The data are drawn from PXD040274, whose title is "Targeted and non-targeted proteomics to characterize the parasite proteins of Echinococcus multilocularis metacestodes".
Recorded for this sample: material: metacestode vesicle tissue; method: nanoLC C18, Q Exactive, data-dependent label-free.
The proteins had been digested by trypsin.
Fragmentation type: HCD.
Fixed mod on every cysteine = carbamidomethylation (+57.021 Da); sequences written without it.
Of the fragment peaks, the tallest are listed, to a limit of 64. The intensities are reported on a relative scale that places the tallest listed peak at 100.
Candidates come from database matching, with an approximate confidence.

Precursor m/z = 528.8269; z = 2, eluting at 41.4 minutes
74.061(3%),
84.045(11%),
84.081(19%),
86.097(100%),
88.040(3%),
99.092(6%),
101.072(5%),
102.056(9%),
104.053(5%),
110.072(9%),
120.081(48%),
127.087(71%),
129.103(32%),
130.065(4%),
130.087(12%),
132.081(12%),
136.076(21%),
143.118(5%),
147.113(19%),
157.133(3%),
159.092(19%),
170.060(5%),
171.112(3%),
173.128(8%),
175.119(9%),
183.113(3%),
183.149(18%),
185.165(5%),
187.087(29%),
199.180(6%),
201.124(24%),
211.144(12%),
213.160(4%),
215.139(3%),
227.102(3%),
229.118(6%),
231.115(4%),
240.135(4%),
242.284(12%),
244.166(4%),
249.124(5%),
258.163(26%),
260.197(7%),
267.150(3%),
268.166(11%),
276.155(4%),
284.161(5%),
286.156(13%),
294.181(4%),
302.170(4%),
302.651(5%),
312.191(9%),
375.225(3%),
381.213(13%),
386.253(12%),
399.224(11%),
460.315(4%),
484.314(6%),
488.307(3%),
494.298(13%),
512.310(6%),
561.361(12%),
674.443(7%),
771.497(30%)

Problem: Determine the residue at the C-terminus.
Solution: Lysine, K.

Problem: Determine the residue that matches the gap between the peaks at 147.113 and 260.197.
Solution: The residue mass of leucine or isoleucine (L/I) is 113.084, which matches the gap of 113.084.

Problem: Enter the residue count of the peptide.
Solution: The peptide is 9 residues long.

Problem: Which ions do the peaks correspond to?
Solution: imm T at 74.061, imm K-17 at 84.081, imm L/I at 86.097, y1-18 at 129.103, y1-17 at 130.087, y1 at 147.113, imm W at 159.092, a2 at 258.163, y2 at 260.197, int(LTS-18) at 284.161, b2 at 286.156, int(PLT-18) at 294.181, int(LTS) at 302.170, int(PLT) at 312.191, y7^2 at 386.253, int(PLTS) at 399.224, y4 at 460.315, int(PLTSI) at 512.310, y5 at 561.361, y6 at 674.443, y7 at 771.497

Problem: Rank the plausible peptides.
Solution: VWPLTSILK (0.99)

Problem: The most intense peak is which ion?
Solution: The m/z 86.097 peak is imm L/I, meaning the immonium ion of leucine or isoleucine.

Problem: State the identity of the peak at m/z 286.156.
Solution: m/z 286.156 = b2; the first 2 residues (VW), charge 1+.

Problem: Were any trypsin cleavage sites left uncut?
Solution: It has none.